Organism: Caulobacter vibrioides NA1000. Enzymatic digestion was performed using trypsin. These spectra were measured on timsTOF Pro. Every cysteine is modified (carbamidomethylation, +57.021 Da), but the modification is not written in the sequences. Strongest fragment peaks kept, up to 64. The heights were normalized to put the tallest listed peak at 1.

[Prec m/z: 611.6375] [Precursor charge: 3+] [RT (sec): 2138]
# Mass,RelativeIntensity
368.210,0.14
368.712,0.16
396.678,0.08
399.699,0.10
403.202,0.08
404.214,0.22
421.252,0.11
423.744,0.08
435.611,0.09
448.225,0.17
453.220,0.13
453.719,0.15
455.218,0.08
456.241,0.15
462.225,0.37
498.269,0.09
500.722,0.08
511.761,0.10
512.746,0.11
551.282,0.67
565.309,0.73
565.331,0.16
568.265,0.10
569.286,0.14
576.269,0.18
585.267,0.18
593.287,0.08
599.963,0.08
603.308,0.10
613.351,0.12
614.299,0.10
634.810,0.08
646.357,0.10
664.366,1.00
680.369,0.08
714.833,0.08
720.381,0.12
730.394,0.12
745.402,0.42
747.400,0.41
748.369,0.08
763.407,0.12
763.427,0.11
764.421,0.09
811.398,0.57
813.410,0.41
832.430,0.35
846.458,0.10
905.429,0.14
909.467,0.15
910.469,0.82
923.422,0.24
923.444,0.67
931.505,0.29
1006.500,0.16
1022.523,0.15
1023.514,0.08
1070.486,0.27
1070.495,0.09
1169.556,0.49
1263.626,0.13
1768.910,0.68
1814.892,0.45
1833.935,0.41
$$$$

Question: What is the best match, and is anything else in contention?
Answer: {"LGIHGSPTCVM[+15.9949]LFEGAK": "99%"}

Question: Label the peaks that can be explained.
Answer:
404.214 y4
421.252 b4
453.220 b9-18^2+
462.225 b9^2+
511.761 b10^2+
551.282 y5
565.309 b6
576.269 b11-18^2+
585.267 b11^2+
634.810 y11^2+
646.357 y6-18
664.366 y6
745.402 b8-18
747.400 y7-64
763.407 b8
811.398 y7
905.429 b9-18
910.469 y8
923.444 b9
1006.500 y9-64
1022.523 b10
1070.495 y9
1169.556 b11

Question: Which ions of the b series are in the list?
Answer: b4, b6, b8, b9, b10 and b11.

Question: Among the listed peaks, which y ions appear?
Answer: y4, y5, y6, y7, y8, y9 and y11.

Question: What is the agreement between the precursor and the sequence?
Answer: Theory gives m/z 611.6393; the error is then -2.9 ppm.